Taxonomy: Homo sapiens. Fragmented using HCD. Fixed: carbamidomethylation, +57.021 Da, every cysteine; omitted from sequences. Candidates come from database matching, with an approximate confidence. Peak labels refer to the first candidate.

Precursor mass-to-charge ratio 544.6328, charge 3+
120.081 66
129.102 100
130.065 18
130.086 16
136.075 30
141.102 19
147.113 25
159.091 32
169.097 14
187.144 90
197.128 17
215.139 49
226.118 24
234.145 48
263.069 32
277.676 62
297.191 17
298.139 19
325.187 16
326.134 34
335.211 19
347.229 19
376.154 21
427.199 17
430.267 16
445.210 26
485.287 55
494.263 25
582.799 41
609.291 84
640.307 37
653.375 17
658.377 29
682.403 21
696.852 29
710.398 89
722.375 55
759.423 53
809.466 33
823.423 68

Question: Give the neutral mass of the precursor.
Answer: Evaluating 3 × (m/z − 1.00728) gives 1630.877 Da.

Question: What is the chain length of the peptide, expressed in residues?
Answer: 15 residues long.

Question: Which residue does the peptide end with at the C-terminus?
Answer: K = lysine.

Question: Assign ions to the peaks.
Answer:
- 147.113: y1 +K
- 234.145: y2 +S
- 347.229: y3 +I
- 494.263: y4 +M[+15.9949]
- 609.291: y5 +D
- 722.375: y6 +L
- 823.423: y7 +T
- 485.287: b4
- 653.375: b6 +PA
- 710.398: b7 +G
- 809.466: b8 +V
- 129.102: y1-H2O
- 130.086: y1-NH3
- 430.267: y4-CH4SO
- 658.377: y6-CH4SO
- 759.423: y7-CH4SO
- 141.102: b3-H2O²⁺
- 682.403: a7
- 226.118: PAG internal
- 325.187: PAGV internal
- 376.154: LDM[+15.9949] internal
- 159.091: imm. W

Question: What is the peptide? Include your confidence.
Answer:
* KLGWPAGVTLDM[+15.9949]ISK, probability 99%

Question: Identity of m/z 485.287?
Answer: The peak at m/z 485.287 comes from b4, that is, the first 4 residues (KLGW), charge 1+.